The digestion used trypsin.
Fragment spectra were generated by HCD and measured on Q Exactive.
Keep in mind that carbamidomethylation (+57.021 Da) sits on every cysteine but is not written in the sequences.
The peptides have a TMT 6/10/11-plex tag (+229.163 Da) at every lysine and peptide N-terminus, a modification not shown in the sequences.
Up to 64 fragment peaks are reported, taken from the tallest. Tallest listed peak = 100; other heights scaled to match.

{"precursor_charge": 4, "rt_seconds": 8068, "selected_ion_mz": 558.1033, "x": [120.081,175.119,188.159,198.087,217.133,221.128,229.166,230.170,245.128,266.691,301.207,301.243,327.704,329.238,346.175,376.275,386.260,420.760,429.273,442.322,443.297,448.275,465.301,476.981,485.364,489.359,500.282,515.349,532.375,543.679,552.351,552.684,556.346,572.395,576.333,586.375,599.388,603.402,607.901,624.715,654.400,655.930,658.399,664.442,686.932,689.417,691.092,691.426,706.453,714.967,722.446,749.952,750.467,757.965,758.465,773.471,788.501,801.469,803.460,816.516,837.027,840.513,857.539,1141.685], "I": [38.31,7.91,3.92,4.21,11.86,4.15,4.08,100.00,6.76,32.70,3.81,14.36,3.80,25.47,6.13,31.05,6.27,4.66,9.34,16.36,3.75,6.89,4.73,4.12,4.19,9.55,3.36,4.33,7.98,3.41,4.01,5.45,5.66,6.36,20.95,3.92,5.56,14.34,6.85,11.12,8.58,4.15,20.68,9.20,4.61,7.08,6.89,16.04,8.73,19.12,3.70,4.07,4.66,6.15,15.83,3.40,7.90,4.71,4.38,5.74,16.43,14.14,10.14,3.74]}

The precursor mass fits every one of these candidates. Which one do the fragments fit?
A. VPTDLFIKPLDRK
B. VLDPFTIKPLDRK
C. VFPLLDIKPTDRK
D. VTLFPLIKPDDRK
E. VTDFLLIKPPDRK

B, sequence VLDPFTIKPLDRK.

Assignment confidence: 0.99
Assignments:
mz,ion
120.081,imm. F
217.133,internal-PF-CO
230.170,tag ion
245.128,internal-PF
266.691,y2++
301.243,a1
329.238,b1
346.175,internal-PFT
376.275,y1
420.760,y5-NH3++
429.273,y5++
442.322,b2
443.297,y7+++
476.981,y8+++
515.349,y2-NH3
532.375,y2
572.395,internal-TIK
599.388,y6-NH3++
607.901,y6++
654.400,b4
655.930,y7-NH3++
664.442,y7++
686.932,b8++
706.453,y8-NH3++
714.967,y8++
773.471,a5
788.501,y9++
801.469,b5
816.516,internal-PFTIK
837.027,y10++
840.513,y5-NH3
857.539,y5